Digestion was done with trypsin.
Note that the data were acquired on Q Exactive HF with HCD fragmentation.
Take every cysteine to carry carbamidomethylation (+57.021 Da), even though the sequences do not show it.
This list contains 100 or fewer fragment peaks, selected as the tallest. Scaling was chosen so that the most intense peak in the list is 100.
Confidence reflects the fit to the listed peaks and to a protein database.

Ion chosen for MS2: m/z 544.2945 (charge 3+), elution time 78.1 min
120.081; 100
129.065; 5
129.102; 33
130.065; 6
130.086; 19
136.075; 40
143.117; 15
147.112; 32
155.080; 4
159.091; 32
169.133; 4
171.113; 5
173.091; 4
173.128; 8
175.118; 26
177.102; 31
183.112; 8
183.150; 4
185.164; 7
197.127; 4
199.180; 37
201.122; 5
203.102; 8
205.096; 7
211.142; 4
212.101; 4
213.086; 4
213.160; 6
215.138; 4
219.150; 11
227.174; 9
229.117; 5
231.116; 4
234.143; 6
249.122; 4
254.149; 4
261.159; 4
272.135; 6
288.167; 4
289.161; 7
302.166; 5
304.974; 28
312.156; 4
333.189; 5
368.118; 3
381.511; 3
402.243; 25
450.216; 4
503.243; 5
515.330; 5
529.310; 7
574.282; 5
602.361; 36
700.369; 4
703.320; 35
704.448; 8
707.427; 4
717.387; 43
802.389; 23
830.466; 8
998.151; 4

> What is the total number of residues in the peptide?
Number of residues: 15.

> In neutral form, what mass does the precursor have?
Neutral mass: 1629.862 Da; formula: (m/z − 1.00728) × 3.

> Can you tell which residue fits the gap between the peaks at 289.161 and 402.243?
A residue mass of 113.084, that of leucine or isoleucine (L/I), matches the observed gap of 113.082.

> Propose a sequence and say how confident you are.
1. KNSTAAEVIDSLINR (confident, 99%)

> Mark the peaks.
175.118 y1+ | 272.135 y2-NH3+ | 289.161 y2+ | 402.243 y3+ | 515.330 y4+ | 602.361 y5+ | 700.369 y6-NH3+ | 717.387 y6+ | 830.466 y7+